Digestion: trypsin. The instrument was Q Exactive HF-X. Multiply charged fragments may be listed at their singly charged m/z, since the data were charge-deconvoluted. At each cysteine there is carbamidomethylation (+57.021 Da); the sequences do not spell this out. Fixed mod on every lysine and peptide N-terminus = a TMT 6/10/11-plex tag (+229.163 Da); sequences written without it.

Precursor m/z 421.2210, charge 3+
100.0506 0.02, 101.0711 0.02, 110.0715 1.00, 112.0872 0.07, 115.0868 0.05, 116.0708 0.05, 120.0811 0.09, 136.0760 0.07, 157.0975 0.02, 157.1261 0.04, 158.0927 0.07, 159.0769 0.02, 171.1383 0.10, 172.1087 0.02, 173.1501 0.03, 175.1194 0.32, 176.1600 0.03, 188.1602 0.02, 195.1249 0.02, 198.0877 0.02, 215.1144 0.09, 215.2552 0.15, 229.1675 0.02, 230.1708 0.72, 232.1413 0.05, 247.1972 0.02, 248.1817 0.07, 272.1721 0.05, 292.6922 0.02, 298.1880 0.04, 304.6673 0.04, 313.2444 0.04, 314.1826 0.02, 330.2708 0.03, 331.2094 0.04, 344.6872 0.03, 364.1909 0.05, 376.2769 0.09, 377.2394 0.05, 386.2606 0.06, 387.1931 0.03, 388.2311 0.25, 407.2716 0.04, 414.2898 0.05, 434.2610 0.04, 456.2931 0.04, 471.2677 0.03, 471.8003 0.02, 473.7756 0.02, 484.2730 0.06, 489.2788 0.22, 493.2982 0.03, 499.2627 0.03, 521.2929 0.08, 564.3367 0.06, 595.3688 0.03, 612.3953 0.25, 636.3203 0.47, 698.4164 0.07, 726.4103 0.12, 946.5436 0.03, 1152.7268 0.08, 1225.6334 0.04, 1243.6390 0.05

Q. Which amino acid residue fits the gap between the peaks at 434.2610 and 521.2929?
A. The gap equals 87.0319 and corresponds to serine (S), which has a residue mass of 87.0320.

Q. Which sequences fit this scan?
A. FGSDHTGVGR
Certainty: 0.99

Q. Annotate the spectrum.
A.
- imm H, 110.0715
- imm R-NH3, 112.0872
- imm F, 120.0811
- int GV, 157.0975
- y1-NH3, 158.0927
- int TG, 159.0769
- y1, 175.1194
- y2-NH3, 215.1144
- intact tag, 230.1708
- y2, 232.1413
- y6-H2O++, 304.6673
- y3-NH3, 314.1826
- y3, 331.2094
- b1, 377.2394
- b5++, 387.1931
- y4, 388.2311
- b2, 434.2610
- y5-H2O, 471.2677
- y5, 489.2788
- a3, 493.2982
- b3, 521.2929
- b4, 636.3203

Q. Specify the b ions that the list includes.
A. b1, b2, b3, b4 and b5.

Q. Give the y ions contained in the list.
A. y1, y2, y3, y4 and y5.

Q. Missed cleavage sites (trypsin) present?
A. Zero missed sites.